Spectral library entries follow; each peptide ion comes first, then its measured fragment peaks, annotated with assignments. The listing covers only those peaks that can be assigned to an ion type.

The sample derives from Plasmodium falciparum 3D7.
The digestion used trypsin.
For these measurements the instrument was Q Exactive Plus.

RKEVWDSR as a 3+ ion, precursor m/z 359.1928
ion 102.0554: 5 (imm(E))
ion 112.0876: 8 (imm(R-NH3))
ion 157.1088: 5 (y1-H2O)
ion 158.0924: 6 (y1-NH3)
ion 159.0920: 34 (imm(W))
ion 175.1192: 15 (y1)
ion 198.6219: 9 (b3-H2O++)
ion 207.6273: 11 (b3++)
ion 245.1255: 5 (y2-NH3)
ion 257.1612: 7 (b4++)
ion 262.1514: 100 (y2)
ion 268.1773: 5 (b2-NH3)
ion 273.6196: 20 (y4-NH3++)
ion 285.2040: 13 (b2)
ion 353.1905: 9 (parent-H2O+++)
ion 377.1784: 54 (y3)
ion 386.2520: 8 (a3)
ion 396.2350: 5 (b3-H2O)
ion 407.7155: 5 (b6++)
ion 414.2465: 31 (b3)
ion 485.3204: 13 (a4)
ion 513.3157: 13 (b4)
ion 563.2585: 39 (y4)
ion 662.3267: 4 (y5)
Confidence: 99%

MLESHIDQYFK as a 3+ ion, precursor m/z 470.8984
ion 102.0556: 5 (imm(E))
ion 104.0535: 100 (imm(M))
ion 110.0719: 30 (imm(H))
ion 120.0813: 54 (imm(F))
ion 129.1026: 36 (y1-H2O)
ion 130.0867: 27 (y1-NH3)
ion 136.0761: 34 (imm(Y))
ion 147.1131: 47 (y1)
ion 197.1042: 7 (internal-SH-CO)
ion 215.1396: 19 (internal-LE-CO)
ion 217.1374: 97 (a2)
ion 223.1562: 6 (internal-HI-CO)
ion 225.0988: 21 (internal-SH)
ion 243.1340: 15 (internal-LE)
ion 244.0928: 10 (internal-DQ)
ion 245.1320: 11 (b2)
ion 251.1509: 5 (internal-HI)
ion 276.1708: 5 (y2-H2O)
ion 294.1817: 34 (y2)
ion 336.1307: 20 (internal-ESH-H2O)
ion 354.1406: 9 (internal-ESH)
ion 407.1573: 5 (internal-DQY)
ion 439.2326: 8 (y3-H2O)
ion 453.2091: 6 (internal-SHID)
ion 457.2466: 12 (y3)
ion 467.2261: 11 (y7-NH3++)
ion 475.7408: 34 (y7++)
ion 519.2585: 26 (y8++)
ion 568.2783: 10 (y4-NH3)
ion 574.7737: 28 (y9-H2O++)
ion 583.7800: 19 (y9++)
ion 585.3052: 14 (y4)
ion 640.3206: 33 (y10++)
ion 700.3306: 42 (y5)
ion 813.4160: 41 (y6)
ion 950.4720: 11 (y7)
ion 1037.5028: 15 (y8)
Confidence: 99%

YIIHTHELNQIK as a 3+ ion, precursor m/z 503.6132
ion 101.0717: 3 (imm(Q))
ion 102.0556: 3 (imm(E))
ion 110.0718: 17 (imm(H))
ion 129.1028: 13 (y1-H2O)
ion 130.0866: 11 (y1-NH3)
ion 136.0761: 100 (imm(Y))
ion 147.1132: 14 (y1)
ion 199.1810: 8 (internal-II-CO)
ion 211.1191: 2 (internal-HT-CO)
ion 223.1554: 3 (internal-IH-CO)
ion 227.1759: 2 (internal-II)
ion 239.1143: 8 (internal-HT)
ion 243.1094: 3 (internal-NQ)
ion 249.1602: 44 (a2)
ion 251.1506: 18 (internal-IH)
ion 260.1971: 6 (y2)
ion 277.1552: 9 (b2)
ion 334.1877: 2 (internal-IHT-H2O)
ion 352.1993: 4 (internal-IHT)
ion 356.1939: 2 (internal-LNQ)
ion 364.2359: 3 (internal-IIH)
ion 368.1587: 1 (internal-THE)
ion 441.2470: 2 (y7++)
ion 447.7280: 2 (b7++)
ion 485.2694: 2 (y4-NH3)
ion 491.7710: 4 (y8++)
ion 551.2966: 10 (y9-H2O++)
ion 560.3009: 12 (y9++)
ion 561.2965: 3 (b9++)
ion 607.8369: 8 (y10-H2O++)
ion 615.3859: 6 (y5)
ion 616.8417: 14 (y10++)
ion 664.3790: 2 (y11-H2O++)
ion 673.3855: 6 (y11++)
ion 744.4277: 7 (y6)
ion 881.4854: 10 (y7)
ion 964.5244: 2 (y8-H2O)
ion 982.5355: 15 (y8)
Confidence: 99%

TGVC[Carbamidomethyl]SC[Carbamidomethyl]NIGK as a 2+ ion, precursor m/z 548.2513
ion 129.1026: 27 (y1-H2O)
ion 130.0869: 6 (y1-NH3)
ion 131.0818: 15 (a2)
ion 133.0434: 27 (imm(C(cam)))
ion 147.1131: 10 (y1)
ion 157.0972: 4 (internal-GV)
ion 159.0769: 40 (b2)
ion 186.1237: 6 (y2-H2O)
ion 187.1079: 2 (y2-NH3)
ion 204.1347: 35 (y2)
ion 220.0750: 2 (internal-C[Carbamidomethyl]S-CO)
ion 230.1504: 3 (a3)
ion 232.1121: 3 (internal-VC[Carbamidomethyl]-CO)
ion 240.1341: 5 (b3-H2O)
ion 248.0707: 9 (internal-C[Carbamidomethyl]S)
ion 258.1454: 16 (b3)
ion 260.1070: 8 (internal-VC[Carbamidomethyl])
ion 275.0817: 5 (internal-C[Carbamidomethyl]N)
ion 317.1285: 2 (internal-GVC[Carbamidomethyl])
ion 317.2177: 10 (y3)
ion 362.1145: 7 (internal-SC[Carbamidomethyl]N)
ion 388.1665: 3 (internal-C[Carbamidomethyl]NI)
ion 408.1016: 4 (internal-C[Carbamidomethyl]SC[Carbamidomethyl])
ion 410.6779: 2 (y7-H2O++)
ion 414.2359: 4 (y4-NH3)
ion 418.1743: 3 (b4)
ion 419.6815: 22 (y7++)
ion 431.2646: 8 (y4)
ion 469.2138: 4 (y8++)
ion 475.1984: 5 (internal-SC[Carbamidomethyl]NI)
ion 522.1440: 10 (internal-C[Carbamidomethyl]SC[Carbamidomethyl]N)
ion 539.2476: 3 (parent-H2O++)
ion 591.2924: 15 (y5)
ion 678.3248: 54 (y6)
ion 820.3428: 4 (y7-H2O)
ion 821.3340: 8 (y7-NH3)
ion 838.3564: 100 (y7)
ion 937.4282: 10 (y8)
ion 994.4478: 10 (y9)
Confidence: 99%